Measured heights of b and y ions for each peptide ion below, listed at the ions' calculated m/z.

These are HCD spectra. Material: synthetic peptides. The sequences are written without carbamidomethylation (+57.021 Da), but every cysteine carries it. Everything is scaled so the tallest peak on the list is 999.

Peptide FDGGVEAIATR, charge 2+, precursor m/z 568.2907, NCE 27
peak 660.367 I=999 [y6]
peak 873.479 I=650 [y9]
peak 263.103 I=566 [b2]
peak 531.325 I=450 [y5]
peak 347.204 I=366 [y3]
peak 460.288 I=259 [y4]
peak 988.506 I=230 [y10]
peak 377.146 I=182 [b4]
peak 759.436 I=161 [y7]
peak 320.124 I=137 [b3]
peak 816.457 I=129 [y8]
peak 476.214 I=99 [b5]
peak 276.167 I=88 [y2]
peak 175.119 I=55 [y1]
peak 676.294 I=34 [b7]
peak 605.257 I=27 [b6]
peak 437.243 I=18 [y9++]
peak 380.222 I=17 [y7++]
peak 789.378 I=11 [b8]
peak 494.757 I=7 [y10++]
peak 330.687 I=5 [y6++]
peak 860.415 I=4 [b9]
peak 408.732 I=2 [y8++]
peak 961.463 I=1 [b10]

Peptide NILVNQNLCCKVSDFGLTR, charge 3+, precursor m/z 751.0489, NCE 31
peak 228.134 I=999 [b2]
peak 906.430 I=893 [y15++]
peak 1012.506 I=666 [y17++]
peak 955.964 I=636 [y16++]
peak 341.218 I=543 [b3]
peak 795.400 I=537 [y7]
peak 593.341 I=493 [y5]
peak 894.468 I=341 [y8]
peak 785.379 I=177 [y13++]
peak 1342.624 I=176 [y11]
peak 728.358 I=174 [y12++]
peak 1182.594 I=148 [y10]
peak 175.119 I=144 [y1]
peak 849.409 I=144 [y14++]
peak 708.367 I=136 [y6]
peak 671.816 I=132 [y11++]
peak 446.272 I=116 [y4]
peak 1022.563 I=49 [y9]
peak 276.167 I=39 [y2]
peak 591.800 I=36 [y10++]
peak 440.287 I=29 [b4]

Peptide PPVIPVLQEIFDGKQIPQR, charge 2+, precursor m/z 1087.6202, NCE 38
peak 294.181 I=999 [b3]
peak 826.489 I=845 [y7]
peak 407.265 I=773 [b4]
peak 400.230 I=316 [y3]
peak 1767.975 I=210 [y15]
peak 1088.585 I=205 [y9]
peak 195.113 I=156 [b2]
peak 1201.669 I=126 [y10]
peak 1330.711 I=98 [y11]
peak 941.516 I=97 [y8]
peak 1458.770 I=95 [y12]
peak 175.119 I=93 [y1]
peak 884.491 I=78 [y15++]
peak 603.386 I=68 [b6]
peak 1571.854 I=67 [y13]
peak 513.314 I=60 [y4]
peak 504.318 I=55 [b5]
peak 641.373 I=49 [y5]
peak 973.572 I=25 [b9]
peak 716.471 I=21 [b7]
peak 786.431 I=18 [y13++]

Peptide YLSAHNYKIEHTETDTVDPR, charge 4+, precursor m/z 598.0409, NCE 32
peak 272.172 I=999 [y2]
peak 277.155 I=56 [b2]
peak 175.119 I=52 [y1]
peak 952.445 I=46 [b16++]
peak 901.921 I=43 [b15++]
peak 977.966 I=38 [y16++]
peak 705.003 I=37 [y18+++]
peak 803.389 I=29 [y7]
peak 635.299 I=21 [b16+++]
peak 702.342 I=20 [y6]
peak 601.616 I=20 [b15+++]
peak 686.326 I=18 [b6]
peak 587.315 I=17 [y5]
peak 932.432 I=17 [y8]
peak 793.884 I=16 [b13++]
peak 652.313 I=16 [y16+++]
peak 678.838 I=14 [b11++]
peak 909.437 I=11 [y15++]
peak 1033.480 I=10 [y9]
peak 742.698 I=10 [y19+++]
peak 387.199 I=9 [y3]
peak 572.283 I=6 [b5]
peak 729.362 I=5 [b12++]
peak 706.836 I=5 [y12++]
peak 849.389 I=5 [b7]
peak 844.407 I=5 [b14++]
peak 364.187 I=5 [b3]
peak 529.591 I=4 [b13+++]
peak 585.773 I=4 [y10++]
peak 563.274 I=4 [b14+++]
peak 486.267 I=3 [y4]

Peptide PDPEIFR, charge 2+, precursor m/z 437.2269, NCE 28
peak 661.367 I=999 [y5]
peak 331.187 I=461 [y5++]
peak 213.087 I=376 [b2]
peak 776.394 I=154 [y6]
peak 564.314 I=88 [y4]
peak 175.119 I=87 [y1]
peak 435.271 I=85 [y3]
peak 322.187 I=45 [y2]

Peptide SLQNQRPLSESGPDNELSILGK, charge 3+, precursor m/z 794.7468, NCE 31
peak 204.134 I=999 [y2]
peak 317.218 I=730 [y3]
peak 201.123 I=618 [b2]
peak 543.295 I=588 [y10++]
peak 1027.529 I=573 [y19++]
peak 727.385 I=463 [b6]
peak 517.334 I=452 [y5]
peak 1085.584 I=404 [y10]
peak 630.419 I=375 [y6]
peak 1091.559 I=372 [y20++]
peak 1142.605 I=348 [y11]
peak 1297.650 I=305 [b12]
peak 988.531 I=271 [y9]
peak 873.504 I=262 [y8]
peak 1153.596 I=247 [b10]
peak 1229.637 I=244 [y12]
peak 937.521 I=239 [b8]
peak 147.113 I=234 [y1]
peak 906.479 I=231 [y17++]
peak 430.302 I=207 [y4]
peak 1240.628 I=205 [b11]
peak 759.461 I=175 [y7]
peak 329.182 I=138 [b3]
peak 970.508 I=118 [y18++]
peak 1024.553 I=115 [b9]
peak 571.806 I=108 [y11++]
peak 876.911 I=103 [b16++]
peak 828.428 I=89 [y16++]
peak 443.225 I=87 [b4]
peak 615.322 I=82 [y12++]
peak 571.283 I=81 [b5]
peak 1445.712 I=76 [y14]
peak 1358.680 I=73 [y13]
peak 412.722 I=66 [b7++]
peak 824.437 I=64 [b7]
peak 755.368 I=55 [b14++]
peak 469.264 I=49 [b8++]
peak 364.196 I=46 [b6++]
peak 649.328 I=46 [b12++]
peak 577.302 I=43 [b10++]
peak 933.453 I=36 [b17++]
peak 512.780 I=33 [b9++]

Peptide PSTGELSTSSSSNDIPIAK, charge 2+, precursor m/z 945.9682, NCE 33
peak 428.287 I=999 [y4]
peak 218.150 I=254 [y2]
peak 472.204 I=182 [b5]
peak 1306.649 I=131 [y13]
peak 1350.566 I=124 [b14]
peak 541.371 I=117 [y5]
peak 585.288 I=115 [b6]
peak 1118.569 I=79 [y11]
peak 672.320 I=71 [b7]
peak 185.092 I=69 [b2]
peak 1031.537 I=68 [y10]
peak 147.113 I=66 [y1]
peak 1219.616 I=61 [y12]
peak 1419.733 I=61 [y14]
peak 343.161 I=49 [b4]
peak 1463.650 I=48 [b15]
peak 286.140 I=44 [b3]
peak 944.505 I=43 [y9]
peak 331.234 I=36 [y3]
peak 1605.797 I=31 [y16]
peak 857.473 I=27 [y8]
peak 770.441 I=15 [y7]
peak 773.368 I=15 [b8]
peak 656.398 I=13 [y6]

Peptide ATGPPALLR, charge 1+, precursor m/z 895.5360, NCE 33
peak 175.119 I=999 [y1]
peak 608.340 I=414 [b7]
peak 495.256 I=343 [b6]
peak 666.430 I=262 [y6]
peak 723.451 I=218 [y7]
peak 721.424 I=173 [b8]

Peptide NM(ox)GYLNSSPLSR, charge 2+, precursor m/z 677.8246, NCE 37
peak 760.395 I=999 [y7]
peak 873.479 I=984 [y8]
peak 1093.564 I=914 [y10]
peak 262.086 I=831 [b2]
peak 646.352 I=574 [y6]
peak 472.288 I=494 [y4]
peak 319.107 I=392 [b3]
peak 559.320 I=311 [y5]
peak 1036.542 I=278 [y9]
peak 175.119 I=234 [y1]
peak 262.151 I=119 [y2]
peak 482.170 I=97 [b4]
peak 375.235 I=35 [y3]
peak 595.254 I=12 [b5]

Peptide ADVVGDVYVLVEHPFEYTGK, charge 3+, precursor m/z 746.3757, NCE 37
peak 841.409 I=999 [y7]
peak 286.140 I=853 [b3]
peak 187.071 I=405 [b2]
peak 1319.663 I=397 [y11]
peak 1206.579 I=289 [y10]
peak 978.468 I=270 [y8]
peak 204.134 I=224 [y2]
peak 1107.510 I=224 [y9]
peak 468.245 I=200 [y4]
peak 305.182 I=196 [y3]
peak 1418.731 I=180 [y12]
peak 744.356 I=119 [y6]
peak 147.113 I=117 [y1]
peak 597.288 I=106 [y5]
peak 1581.795 I=74 [y13]
peak 385.208 I=72 [b4]
peak 660.335 I=65 [y11++]
peak 791.401 I=63 [y13++]
peak 603.793 I=43 [y10++]
peak 709.869 I=39 [y12++]
peak 926.959 I=35 [y16++]